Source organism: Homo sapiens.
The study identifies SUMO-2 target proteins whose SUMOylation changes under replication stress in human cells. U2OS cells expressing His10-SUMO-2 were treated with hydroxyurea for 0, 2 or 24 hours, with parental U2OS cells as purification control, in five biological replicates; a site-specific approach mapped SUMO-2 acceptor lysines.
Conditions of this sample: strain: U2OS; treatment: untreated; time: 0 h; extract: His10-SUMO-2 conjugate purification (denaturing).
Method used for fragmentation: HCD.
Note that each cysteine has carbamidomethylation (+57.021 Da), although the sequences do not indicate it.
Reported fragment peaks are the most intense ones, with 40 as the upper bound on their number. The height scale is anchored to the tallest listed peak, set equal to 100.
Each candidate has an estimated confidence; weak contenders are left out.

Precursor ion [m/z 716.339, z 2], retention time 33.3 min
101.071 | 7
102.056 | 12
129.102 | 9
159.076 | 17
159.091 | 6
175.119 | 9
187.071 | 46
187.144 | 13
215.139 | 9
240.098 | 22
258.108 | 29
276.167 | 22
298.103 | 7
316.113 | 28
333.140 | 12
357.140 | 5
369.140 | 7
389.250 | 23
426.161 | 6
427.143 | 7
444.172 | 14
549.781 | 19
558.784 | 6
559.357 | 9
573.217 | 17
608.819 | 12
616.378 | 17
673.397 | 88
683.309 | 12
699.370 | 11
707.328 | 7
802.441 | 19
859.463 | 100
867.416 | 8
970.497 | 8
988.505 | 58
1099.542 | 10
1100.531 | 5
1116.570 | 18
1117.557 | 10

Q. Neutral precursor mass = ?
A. Subtract 1.00728 from the m/z and multiply the result by 2: 1430.663 Da.

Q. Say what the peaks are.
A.
| m/z | ion |
|---|---|
| 101.071 | imm. Q |
| 102.056 | imm. E |
| 159.076 | a2 |
| 175.119 | y1 |
| 187.071 | b2 |
| 187.144 | int(IT-CO) |
| 215.139 | int(IT) |
| 240.098 | int(EQ-H2O) |
| 258.108 | int(EQ) |
| 276.167 | y2 |
| 298.103 | b3-H2O |
| 316.113 | b3 |
| 389.250 | y3 |
| 426.161 | b4-H2O |
| 427.143 | b4-NH3 |
| 444.172 | b4 |
| 549.781 | y11-H2O++ |
| 558.784 | y11++ |
| 559.357 | y5 |
| 573.217 | b5 |
| 616.378 | y6 |
| 673.397 | y7 |
| 707.328 | p-H2O++ |
| 802.441 | y8 |
| 859.463 | y9 |
| 970.497 | y10-H2O |
| 988.505 | y10 |
| 1099.542 | y11-NH3 |
| 1116.570 | y11 |

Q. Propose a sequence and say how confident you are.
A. DAEQEGEGGGIITR
Posterior probability: 0.99